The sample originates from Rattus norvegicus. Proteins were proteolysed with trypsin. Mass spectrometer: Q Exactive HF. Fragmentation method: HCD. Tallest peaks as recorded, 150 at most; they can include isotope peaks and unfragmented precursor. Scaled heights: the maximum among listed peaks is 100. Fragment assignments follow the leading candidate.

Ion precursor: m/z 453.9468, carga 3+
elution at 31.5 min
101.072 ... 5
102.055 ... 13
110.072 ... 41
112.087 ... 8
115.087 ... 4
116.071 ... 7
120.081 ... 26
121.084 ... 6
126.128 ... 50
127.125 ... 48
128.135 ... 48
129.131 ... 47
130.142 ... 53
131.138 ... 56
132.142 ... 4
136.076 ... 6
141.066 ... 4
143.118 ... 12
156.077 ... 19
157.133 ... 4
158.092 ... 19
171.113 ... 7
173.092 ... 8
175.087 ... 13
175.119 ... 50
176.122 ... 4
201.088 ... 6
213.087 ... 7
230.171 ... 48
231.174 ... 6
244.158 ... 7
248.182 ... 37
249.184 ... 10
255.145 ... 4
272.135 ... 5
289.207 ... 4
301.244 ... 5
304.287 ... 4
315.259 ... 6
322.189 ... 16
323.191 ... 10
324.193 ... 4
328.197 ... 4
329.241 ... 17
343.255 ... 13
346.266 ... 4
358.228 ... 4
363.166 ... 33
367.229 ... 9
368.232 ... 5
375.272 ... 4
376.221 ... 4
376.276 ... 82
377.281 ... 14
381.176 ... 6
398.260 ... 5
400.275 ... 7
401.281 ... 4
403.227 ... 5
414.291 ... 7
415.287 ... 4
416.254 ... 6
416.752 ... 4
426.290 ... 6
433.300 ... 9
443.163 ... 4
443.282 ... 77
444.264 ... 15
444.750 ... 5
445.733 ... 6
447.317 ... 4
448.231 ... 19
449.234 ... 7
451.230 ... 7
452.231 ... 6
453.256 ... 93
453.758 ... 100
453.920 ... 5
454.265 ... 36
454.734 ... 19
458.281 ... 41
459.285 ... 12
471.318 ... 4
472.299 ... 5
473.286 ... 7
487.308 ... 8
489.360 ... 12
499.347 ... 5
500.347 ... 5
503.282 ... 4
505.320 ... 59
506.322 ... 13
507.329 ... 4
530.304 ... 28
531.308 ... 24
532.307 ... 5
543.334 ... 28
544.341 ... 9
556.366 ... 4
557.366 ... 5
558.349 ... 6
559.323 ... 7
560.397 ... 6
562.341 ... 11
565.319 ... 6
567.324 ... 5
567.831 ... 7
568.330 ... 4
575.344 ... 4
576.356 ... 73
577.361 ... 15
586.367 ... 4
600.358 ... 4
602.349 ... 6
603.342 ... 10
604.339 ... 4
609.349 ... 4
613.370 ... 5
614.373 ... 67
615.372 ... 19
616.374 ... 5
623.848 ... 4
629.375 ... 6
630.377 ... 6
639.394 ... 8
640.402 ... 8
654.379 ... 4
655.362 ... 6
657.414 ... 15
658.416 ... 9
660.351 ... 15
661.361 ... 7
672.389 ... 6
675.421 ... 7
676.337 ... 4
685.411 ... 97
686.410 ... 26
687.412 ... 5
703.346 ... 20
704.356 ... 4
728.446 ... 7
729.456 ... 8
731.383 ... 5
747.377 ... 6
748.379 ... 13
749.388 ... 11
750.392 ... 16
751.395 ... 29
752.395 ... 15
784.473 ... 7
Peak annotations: 102.055 Imm-E | 126.128 tag reporter | 127.125 tag reporter | 128.135 tag reporter | 129.131 tag reporter | 130.142 tag reporter | 131.138 tag reporter | 132.142 tag reporter isotope | 230.171 whole tag | 231.174 whole tag isotope | 244.158 y2-18^2+ | 315.259 a1 | 343.255 b1 | 376.276 y1 | 377.281 y1 isotope | 414.291 b2 | 487.308 y2-18 | 505.320 y2 | 506.322 y2 isotope | 507.329 y2 2nd isotope | 543.334 b3 | 544.341 b3 isotope | 558.349 y3-18 | 559.323 y3-17 | 576.356 y3 | 577.361 y3 isotope | 614.373 b4 | 615.372 b4 isotope | 616.374 b4 2nd isotope | 657.414 y4-18 | 658.416 y4-18 isotope | 675.421 y4 | 685.411 b5 | 686.410 b5 isotope | 687.412 b5 2nd isotope | 728.446 y5-18 | 784.473 b6
Match: [TMT6plex]-LAEAAVAEK[TMT6plex]
ID confidence: near certain
Error: +0.8 ppm
Cleavages seen: 8 of 8
Measured neutral mass: 1358.819 Da
Order not shown by the fragments: none